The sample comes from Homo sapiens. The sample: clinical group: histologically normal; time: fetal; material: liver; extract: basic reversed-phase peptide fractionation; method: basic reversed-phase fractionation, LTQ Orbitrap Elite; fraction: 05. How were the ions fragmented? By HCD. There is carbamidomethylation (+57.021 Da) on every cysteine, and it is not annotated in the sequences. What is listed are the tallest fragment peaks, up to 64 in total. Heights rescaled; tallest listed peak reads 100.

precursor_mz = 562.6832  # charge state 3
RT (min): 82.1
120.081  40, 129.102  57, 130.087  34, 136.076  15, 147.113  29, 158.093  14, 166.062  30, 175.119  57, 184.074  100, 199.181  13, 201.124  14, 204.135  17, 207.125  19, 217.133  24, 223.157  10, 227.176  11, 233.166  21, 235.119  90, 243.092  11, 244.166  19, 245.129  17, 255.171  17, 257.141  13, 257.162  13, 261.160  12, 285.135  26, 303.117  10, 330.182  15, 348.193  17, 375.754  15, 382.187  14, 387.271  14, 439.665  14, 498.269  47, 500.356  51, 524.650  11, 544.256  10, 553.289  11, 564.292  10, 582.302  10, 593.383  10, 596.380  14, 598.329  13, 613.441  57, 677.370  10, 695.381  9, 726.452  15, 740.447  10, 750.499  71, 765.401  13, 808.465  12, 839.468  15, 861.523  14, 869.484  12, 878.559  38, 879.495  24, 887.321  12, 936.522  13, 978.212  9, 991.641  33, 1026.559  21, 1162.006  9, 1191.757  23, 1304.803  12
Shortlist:
1. PHFLSILQHLLLVR, probable
Mods: none
Theoretical neutral mass: 1685.0141 Da
Intensity explained: 54%
Source protein: Protein diaphanous homolog 1 (DIAPH1, O60610)
Location: 408-421
Precursor neutral mass: 1685.028 Da
Stretches of unproven order: P1-H2, L12-V13
Annotated peaks: F immonium (120.081), y1-NH3+ (158.093), y1+ (175.119), internal IL-CO (199.181), internal LS (201.124), a2+ (207.125), internal IL (227.176), internal FL-CO (233.166), b2+ (235.119), internal HF-CO (257.141), y2-NH3+ (257.162), internal FL (261.160), internal HF (285.135), b6++ (348.193), y6++ (375.754), b3+ (382.187), y3+ (387.271), y4+ (500.356), b5-H2O+ (564.292), b5+ (582.302), y10++ (596.380), y5+ (613.441), b6-H2O+ (677.370), b6+ (695.381), y12++ (726.452), y6+ (750.499), b7+ (808.465), y7-NH3+ (861.523), y7+ (878.559), b8+ (936.522), y8+ (991.641), y10+ (1191.757)